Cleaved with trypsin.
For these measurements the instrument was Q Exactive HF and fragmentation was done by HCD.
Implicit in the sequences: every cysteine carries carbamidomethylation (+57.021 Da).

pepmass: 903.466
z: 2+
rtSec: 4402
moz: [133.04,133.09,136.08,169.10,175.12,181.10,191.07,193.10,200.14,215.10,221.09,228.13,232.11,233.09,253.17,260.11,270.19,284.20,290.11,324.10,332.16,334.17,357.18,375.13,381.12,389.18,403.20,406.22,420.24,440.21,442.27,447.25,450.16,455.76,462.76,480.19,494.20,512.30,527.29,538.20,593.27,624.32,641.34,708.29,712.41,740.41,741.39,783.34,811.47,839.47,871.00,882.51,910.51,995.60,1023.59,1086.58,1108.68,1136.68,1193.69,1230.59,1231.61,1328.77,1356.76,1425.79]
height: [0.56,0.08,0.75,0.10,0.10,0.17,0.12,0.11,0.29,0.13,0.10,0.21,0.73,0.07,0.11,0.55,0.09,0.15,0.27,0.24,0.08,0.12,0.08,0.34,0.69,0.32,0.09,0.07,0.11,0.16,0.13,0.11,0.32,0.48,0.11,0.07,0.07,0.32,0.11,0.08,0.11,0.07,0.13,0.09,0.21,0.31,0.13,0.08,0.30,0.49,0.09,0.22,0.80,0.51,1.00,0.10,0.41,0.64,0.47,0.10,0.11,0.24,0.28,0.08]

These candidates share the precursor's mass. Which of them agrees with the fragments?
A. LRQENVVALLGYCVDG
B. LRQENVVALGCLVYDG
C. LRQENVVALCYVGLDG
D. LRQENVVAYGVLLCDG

A, that is, LRQENVVALLGYCVDG. How many b and y ions match? 15 for A, 11 for B, 11 for C and 8 for D.

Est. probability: 99%
Fragment matches: 191.07 y2; 450.16 y4; 783.34 y7; 270.19 b2; 527.29 b4; 641.34 b5; 740.41 b6; 839.47 b7; 910.51 b8; 455.76 b8++; 1023.59 b9; 512.30 b9++; 1136.68 b10; 1193.69 b11; 1356.76 b12; 253.17 b2-NH3; 447.25 b8-NH3++; 712.41 a6; 811.47 a7; 882.51 a8; 995.60 a9; 1108.68 a10; 1328.77 a12; 193.10 int. GY-CO; 215.10 int. VD; 221.09 int. GY; 232.11 int. CV-CO; 260.11 int. CV; 284.20 int. VAL; 324.10 int. YC; 334.17 int. LGY; 375.13 int. CVD; 381.12 int. GYC; 480.19 int. GYCV; 494.20 int. LGYC; 538.20 int. YCVD; 133.04 Imm-C(cam); 136.08 Imm-Y